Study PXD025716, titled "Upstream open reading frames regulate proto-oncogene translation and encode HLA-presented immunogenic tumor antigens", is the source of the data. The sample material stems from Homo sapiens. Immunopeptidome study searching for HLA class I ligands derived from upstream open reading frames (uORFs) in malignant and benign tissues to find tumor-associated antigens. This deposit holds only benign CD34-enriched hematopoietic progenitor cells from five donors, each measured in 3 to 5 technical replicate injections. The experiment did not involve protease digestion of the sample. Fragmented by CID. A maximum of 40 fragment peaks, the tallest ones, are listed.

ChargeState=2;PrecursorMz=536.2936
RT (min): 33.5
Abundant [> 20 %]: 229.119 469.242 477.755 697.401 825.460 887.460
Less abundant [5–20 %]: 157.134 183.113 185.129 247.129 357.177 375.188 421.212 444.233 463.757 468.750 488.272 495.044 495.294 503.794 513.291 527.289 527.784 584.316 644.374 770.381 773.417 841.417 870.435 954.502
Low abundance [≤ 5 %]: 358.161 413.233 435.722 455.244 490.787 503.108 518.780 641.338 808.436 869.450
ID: AINERIQEV
P(correct): 99%
Formula: C45H78N14O16
Calculated mass: 1070.5720 Da
Precursor mass error: +0.6 ppm
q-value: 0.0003
Species: Homo sapiens
Neutral mass: 1070.573 Da
Residues whose order the peaks leave open: A1-I2
What each peak is: a2 157.13; b2 185.13; y2-H2O 229.12; y2 247.13; y3-H2O 357.18; y3-NH3 358.16; y3 375.19; b7²⁺ 413.23; y7-NH3²⁺ 435.72; y7²⁺ 444.23; b8-H2O²⁺ 468.75; b8-NH3²⁺ 469.24; b8²⁺ 477.76; y4 488.27; precursor-H2O²⁺ 527.29; precursor-NH3²⁺ 527.78; b5 584.32; y5 644.37; b6 697.40; y6 773.42; b7-NH3 808.44; b7 825.46; y7-H2O 869.45; y7-NH3 870.44; y7 887.46; b8 954.50